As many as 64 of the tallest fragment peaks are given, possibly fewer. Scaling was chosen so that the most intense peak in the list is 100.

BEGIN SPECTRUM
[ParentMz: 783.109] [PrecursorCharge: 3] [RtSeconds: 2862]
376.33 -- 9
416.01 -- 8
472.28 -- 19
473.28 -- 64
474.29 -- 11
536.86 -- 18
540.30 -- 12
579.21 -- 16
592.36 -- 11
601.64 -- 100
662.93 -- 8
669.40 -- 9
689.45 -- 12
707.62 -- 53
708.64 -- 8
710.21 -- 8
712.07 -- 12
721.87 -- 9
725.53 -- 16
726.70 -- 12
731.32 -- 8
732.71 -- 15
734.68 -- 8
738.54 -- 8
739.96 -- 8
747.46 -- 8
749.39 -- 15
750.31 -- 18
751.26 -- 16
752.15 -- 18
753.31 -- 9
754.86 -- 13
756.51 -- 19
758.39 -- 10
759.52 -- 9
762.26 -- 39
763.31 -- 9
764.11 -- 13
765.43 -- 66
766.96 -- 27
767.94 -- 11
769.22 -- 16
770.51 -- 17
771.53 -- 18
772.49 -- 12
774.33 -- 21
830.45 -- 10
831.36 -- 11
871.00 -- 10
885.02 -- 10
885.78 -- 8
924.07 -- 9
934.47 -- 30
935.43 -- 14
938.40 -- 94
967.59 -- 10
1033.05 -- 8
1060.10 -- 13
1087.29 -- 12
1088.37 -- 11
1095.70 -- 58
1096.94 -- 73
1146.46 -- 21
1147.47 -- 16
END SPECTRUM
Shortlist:
1. [TMT6plex]-GYEK[Acetyl]GQPDEELK[TMT6plex]PK[TMT6plex], probability 99%
Monoisotopic mass: 2346.3040 Da | Explained intensity: 42% | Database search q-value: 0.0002 | Neutral mass: 2346.305 Da | Order not fixed by the main ion series: G1-E3, P7-D8, E10-L11
Annotation: y1 at 376.33, y3²⁺ at 416.01, y4²⁺ or y8³⁺ at 472.28, y2 at 473.28, y2 isotope at 474.29, y5²⁺ at 536.86, b3 at 579.21, y6²⁺ at 601.64, y8²⁺ at 707.62, b4-H2O at 731.32, b4 at 749.39, y9²⁺ at 771.53, y3 at 830.45, y11²⁺ at 885.02, b6 at 934.47, b6 isotope at 935.43, b12²⁺ at 938.40, b8 at 1146.46, b8 isotope at 1147.47

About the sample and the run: Biological source: Homo sapiens. Cell lysates digested, acetyl-lysine peptides enriched with an antibody, TMT-10plex labelled with a pooled bridge channel, analysed by LC-MS/MS on an Orbitrap Fusion. Experimental condition: material: cells; health: high grade serous ovarian cancer; extract: acetyl-lysine peptide enrichment (acetylome); multiplexed conditions: cell line pairs (platinum-sensitive and resistant), carboplatin 8 h, 24 h or vehicle, plus bridge channel. The peptides result from digestion with trypsin. Spectra from Orbitrap Fusion, fragmentation method CID. Fragments were measured at unit resolution, so match them within 0.5 m/z.